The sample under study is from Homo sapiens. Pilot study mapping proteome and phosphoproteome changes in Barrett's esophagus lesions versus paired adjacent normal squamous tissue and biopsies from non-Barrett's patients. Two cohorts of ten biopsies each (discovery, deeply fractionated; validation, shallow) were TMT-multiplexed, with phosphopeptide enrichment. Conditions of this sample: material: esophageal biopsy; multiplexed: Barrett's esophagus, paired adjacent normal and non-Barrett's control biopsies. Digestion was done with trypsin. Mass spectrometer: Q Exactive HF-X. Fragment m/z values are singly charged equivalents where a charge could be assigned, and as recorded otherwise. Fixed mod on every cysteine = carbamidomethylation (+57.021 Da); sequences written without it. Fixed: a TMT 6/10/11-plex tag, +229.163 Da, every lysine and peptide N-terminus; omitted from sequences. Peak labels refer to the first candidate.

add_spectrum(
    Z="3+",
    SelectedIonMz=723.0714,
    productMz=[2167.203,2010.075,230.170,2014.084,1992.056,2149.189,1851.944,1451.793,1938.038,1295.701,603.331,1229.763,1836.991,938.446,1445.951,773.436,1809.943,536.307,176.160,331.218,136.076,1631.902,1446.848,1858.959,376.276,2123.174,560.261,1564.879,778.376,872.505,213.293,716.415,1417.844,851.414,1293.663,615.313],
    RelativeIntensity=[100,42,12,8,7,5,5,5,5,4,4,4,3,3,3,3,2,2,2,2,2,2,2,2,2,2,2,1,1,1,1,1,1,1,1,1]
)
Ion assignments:
y1 376.276
y2 536.307
y5 851.414
y6 938.446
y7 1295.701
y9 1451.793
y10 1564.879
y13 1836.991
b1 331.218
b4 603.331
b5 716.415
b6 773.436
b7 872.505
b8 1229.763
b12 1631.902
precursor 2167.203
cleaved tag 230.170
Ranked matches:
#1 TGSQIGVKSEGECK - firm
Mods: only the fixed ones
Calculated mass: 2166.1923 Da
Error: +0.0 ppm
Bond coverage: 9 of 13
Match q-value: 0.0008
Observed mass: 2166.192 Da
Residues whose order the peaks leave open: G2-Q4, E10-E12